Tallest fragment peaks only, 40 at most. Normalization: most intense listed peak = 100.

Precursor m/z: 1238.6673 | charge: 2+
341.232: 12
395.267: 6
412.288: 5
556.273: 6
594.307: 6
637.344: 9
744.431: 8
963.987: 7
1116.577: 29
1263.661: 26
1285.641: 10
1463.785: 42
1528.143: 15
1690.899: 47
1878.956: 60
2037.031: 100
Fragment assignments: y6 = 744.43, y10 = 1116.58, y11 = 1263.66, y13 = 1463.79, y16 = 1690.90, y18 = 1878.96, y20 = 2037.03
Best match: AGVLVGTGMGGLTVFSEGVQNLIEK
Confidence: strong, 90%
Calculated monoisotopic mass: 2475.3043 Da; Mass error: +6.4 ppm; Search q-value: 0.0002; Measured neutral mass: 2475.320 Da

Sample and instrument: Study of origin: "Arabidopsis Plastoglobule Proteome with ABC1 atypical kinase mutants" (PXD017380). Biological source: Arabidopsis thaliana. Enzyme: trypsin. The mass spectrometer used for acquisition was Q Exactive.